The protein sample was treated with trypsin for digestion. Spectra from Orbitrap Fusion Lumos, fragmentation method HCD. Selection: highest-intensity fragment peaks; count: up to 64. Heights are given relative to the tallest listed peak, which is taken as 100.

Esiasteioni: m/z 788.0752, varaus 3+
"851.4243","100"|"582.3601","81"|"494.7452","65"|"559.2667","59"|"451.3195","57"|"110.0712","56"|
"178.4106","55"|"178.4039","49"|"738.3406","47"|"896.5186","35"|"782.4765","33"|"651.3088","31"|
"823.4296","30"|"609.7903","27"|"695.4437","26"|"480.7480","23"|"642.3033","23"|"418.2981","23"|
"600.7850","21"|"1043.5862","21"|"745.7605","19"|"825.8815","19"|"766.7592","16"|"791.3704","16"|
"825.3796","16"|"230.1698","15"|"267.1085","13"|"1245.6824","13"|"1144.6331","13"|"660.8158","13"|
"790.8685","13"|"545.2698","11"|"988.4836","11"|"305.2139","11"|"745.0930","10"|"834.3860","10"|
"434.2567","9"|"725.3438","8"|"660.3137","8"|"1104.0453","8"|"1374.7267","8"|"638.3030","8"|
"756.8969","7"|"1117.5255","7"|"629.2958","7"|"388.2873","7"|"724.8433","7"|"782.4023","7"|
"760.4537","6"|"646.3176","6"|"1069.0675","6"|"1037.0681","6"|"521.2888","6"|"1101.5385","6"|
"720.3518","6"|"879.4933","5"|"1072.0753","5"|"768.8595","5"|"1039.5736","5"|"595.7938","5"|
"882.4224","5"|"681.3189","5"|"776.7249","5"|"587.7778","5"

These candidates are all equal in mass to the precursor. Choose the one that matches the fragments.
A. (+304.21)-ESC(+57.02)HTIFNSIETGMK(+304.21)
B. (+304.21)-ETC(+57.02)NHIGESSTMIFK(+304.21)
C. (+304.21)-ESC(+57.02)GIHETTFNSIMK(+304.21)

Answer: C
b and y ions matched: 5 for A, 2 for B and 22 for C.

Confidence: secure
Peak assignments: 451.32 y1, 582.36 y2, 695.44 y3, 782.48 y4, 896.52 y5, 1043.59 y6, 1144.63 y7, 1245.68 y8, 1374.73 y9, 434.26 b1, 521.29 b2, 681.32 b3, 738.34 b4, 851.42 b5, 988.48 b6, 494.75 b6^2+, 1117.53 b7, 559.27 b7^2+, 609.79 b8^2+, 660.31 b9^2+, 790.87 b11^2+, 834.39 b12^2+, 879.49 y5-NH3, 600.79 b8-H2O^2+, 651.31 b9-H2O^2+, 724.84 b10-H2O^2+, 825.38 b12-H2O^2+, 882.42 b13-NH3^2+, 823.43 a5, 782.40 precursor-NH3^3+, 267.11 internal HE, 110.07 H immonium, 305.21 cleaved tag, 660.82 b9^2+ isotope, 725.34 b10-H2O^2+ isotope, 791.37 b11^2+ isotope, 825.88 b12-H2O^2+ isotope